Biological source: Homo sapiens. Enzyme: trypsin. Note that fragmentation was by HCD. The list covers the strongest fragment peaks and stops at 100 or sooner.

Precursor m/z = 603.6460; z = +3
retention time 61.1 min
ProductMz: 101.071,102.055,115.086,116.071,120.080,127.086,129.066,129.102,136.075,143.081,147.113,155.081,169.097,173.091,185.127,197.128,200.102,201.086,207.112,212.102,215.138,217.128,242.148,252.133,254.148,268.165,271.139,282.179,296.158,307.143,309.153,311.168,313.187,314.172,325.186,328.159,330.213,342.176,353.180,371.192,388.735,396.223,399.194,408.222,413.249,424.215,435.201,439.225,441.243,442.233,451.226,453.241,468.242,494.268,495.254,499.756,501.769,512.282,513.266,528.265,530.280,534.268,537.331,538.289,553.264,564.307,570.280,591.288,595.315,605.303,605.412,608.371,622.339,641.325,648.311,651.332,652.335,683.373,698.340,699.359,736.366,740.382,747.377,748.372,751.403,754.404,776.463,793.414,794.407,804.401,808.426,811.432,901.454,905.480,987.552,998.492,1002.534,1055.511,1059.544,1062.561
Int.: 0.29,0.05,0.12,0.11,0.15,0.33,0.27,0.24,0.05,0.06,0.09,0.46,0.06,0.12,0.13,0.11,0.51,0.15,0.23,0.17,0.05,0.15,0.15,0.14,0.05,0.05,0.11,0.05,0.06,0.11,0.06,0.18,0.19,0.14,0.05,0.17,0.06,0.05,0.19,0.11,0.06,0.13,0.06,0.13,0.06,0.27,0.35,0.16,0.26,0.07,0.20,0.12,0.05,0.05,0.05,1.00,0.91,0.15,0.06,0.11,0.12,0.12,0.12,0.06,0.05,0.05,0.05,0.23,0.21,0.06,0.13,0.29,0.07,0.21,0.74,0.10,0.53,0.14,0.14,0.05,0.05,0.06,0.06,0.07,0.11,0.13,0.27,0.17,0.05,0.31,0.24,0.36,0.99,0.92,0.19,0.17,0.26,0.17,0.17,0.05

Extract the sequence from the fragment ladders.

The precursor sits at m/z 603.6460 with charge 3+, so the neutral mass is 1807.916 Da.

The y series is read from the C-terminus and starts from water plus a proton (19.018):
y1 147.113: +128.095 = K
y2 307.143: +160.030 = C(+57.02)
y 435.201: +128.058 = possibly Q, or A + G (order not shown)
y 534.268: +99.067 = V
y 591.288: +57.020 = G
y 648.311: +57.023 = G
y 747.377: +99.066 = V
y 804.401: +57.024 = G
y 901.454: +97.053 = P
y 998.492: +97.038 = P
y 1055.511: +57.019 = G
Spacing between the final y ion and MH+: 753.41 = an unassigned stretch

Take a proton (1.007) as the start and read the b series from the N-terminus:
b 129.066: +128.059 = possibly Q, or A + G (order not shown)
b 200.102: +71.036 = A
b 328.159: +128.057 = Q
b 441.243: +113.084 = L/I
b 512.282: +71.039 = A
b 641.325: +129.043 = E
b 754.404: +113.079 = L/I
b 811.432: +57.028 = G
b 1062.561: +251.129 = an unassigned stretch

The steps fix {128.059}AQLAELGPPGVGGV{128.058}C(cam)K, where a mass stands for residues that they leave open. Read L as L or I.

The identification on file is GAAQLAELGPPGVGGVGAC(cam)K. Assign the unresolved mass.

GA accounts for the 128.059 gap (calc. 128.059).
GA accounts for the 128.058 gap (calc. 128.059).
Whole peptide: calculated 1807.925 Da, measured 1807.916.

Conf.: firm
Assigned peaks: [(101.071, "a2+"), (102.055, "imm E"), (115.086, "internal AA-CO"), (127.086, "internal GP-CO"), (129.066, "b2+"), (129.102, "y1-H2O+"), (143.081, "internal AA"), (147.113, "y1+"), (155.081, "internal GP"), (173.091, "internal AE-CO"), (185.127, "internal LA"), (200.102, "b3+"), (201.086, "internal AE"), (242.148, "internal QL"), (252.133, "internal GPP"), (254.148, "internal PGV"), (268.165, "internal LGP"), (271.139, "internal AAQ"), (296.158, "internal LAE-H2O"), (307.143, "y2+"), (309.153, "internal GPPG"), (311.168, "internal PGVG"), (313.187, "internal AQL"), (314.172, "internal LAE"), (328.159, "b4+"), (371.192, "internal AELG"), (408.222, "internal PPGVG"), (413.249, "a5+"), (424.215, "b5-NH3+"), (435.201, "y4+"), (441.243, "b5+"), (451.226, "y10++"), (494.268, "b6-H2O+"), (495.254, "b6-NH3+"), (499.756, "y11++"), (512.282, "b6+"), (528.265, "y12++"), (534.268, "y5+"), (591.288, "y6+"), (641.325, "b7+"), (648.311, "y7+"), (747.377, "y8+"), (754.404, "b8+"), (793.414, "b9-H2O+"), (794.407, "b9-NH3+"), (804.401, "y9+"), (811.432, "b9+"), (901.454, "y10+"), (998.492, "y11+"), (1055.511, "y12+"), (1062.561, "b12+")]